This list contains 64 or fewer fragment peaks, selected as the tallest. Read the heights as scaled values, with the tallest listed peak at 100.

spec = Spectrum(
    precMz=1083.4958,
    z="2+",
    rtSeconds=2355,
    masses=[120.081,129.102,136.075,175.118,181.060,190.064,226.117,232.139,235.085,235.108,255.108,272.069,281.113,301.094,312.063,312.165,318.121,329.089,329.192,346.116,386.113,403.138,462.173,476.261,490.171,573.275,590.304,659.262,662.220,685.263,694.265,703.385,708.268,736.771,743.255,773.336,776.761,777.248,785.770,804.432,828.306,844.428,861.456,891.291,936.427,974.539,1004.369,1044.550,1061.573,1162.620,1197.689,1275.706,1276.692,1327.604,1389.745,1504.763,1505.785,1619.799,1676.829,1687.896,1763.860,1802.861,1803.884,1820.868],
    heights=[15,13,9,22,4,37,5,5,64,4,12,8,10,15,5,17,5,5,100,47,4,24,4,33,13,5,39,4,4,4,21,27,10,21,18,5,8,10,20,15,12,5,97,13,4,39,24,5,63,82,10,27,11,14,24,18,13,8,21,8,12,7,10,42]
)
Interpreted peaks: 175.118 [y(1)]; 232.139 [y(2)]; 329.192 [y(3)]; 476.261 [y(4)]; 590.304 [y(5)]; 703.385 [y(6)]; 804.432 [y(7)]; 861.456 [y(8)]; 974.539 [y(9)]; 1061.573 [y(10)]; 1162.620 [y(11)]; 1275.706 [y(12)]; 1389.745 [y(13)]; 1504.763 [y(14)]; 1619.799 [y(15)]; 1676.829 [y(16)]; 1763.860 [y(17)]; 1820.868 [y(18)]; 346.116 [b(2)]; 403.138 [b(3)]; 490.171 [b(4)]; 662.220 [b(6)]; 777.248 [b(7)]; 891.291 [b(8)]; 1004.369 [b(9)]; 312.165 [y(3)-NH3]; 573.275 [y(5)-NH3]; 844.428 [y(8)-NH3]; 1044.550 [y(10)-NH3]; 1802.861 [y(18)-H2O]; 329.089 [b(2)-NH3]; 386.113 [b(3)-NH3]; 190.064 [a(1)]; 318.121 [a(2)]; 462.173 [a(4)]; 120.081 [immonium F]
Peptide: [Carbamidomethyl]-C[Carbamidomethyl]QGSGDDNLTSLGTLNFPGR
Estimated probability: 0.70
Other contenders: anything else (0.30)
Observed mass: 2164.977 Da

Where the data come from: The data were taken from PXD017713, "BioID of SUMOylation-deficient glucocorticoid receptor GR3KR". The sample material stems from Homo sapiens. Sample conditions: strain: Flp-In 293 T-REx; material: cells; genotype: BirA*-GR3KR SUMOylation-deficient glucocorticoid receptor (K277,293,703R), tetracycline-inducible; treatment: dexamethasone; time: 6 h; extract: Strep-Tactin biotin pull-down. Enzyme: trypsin. Spectra were recorded on LTQ Orbitrap Elite using HCD fragmentation.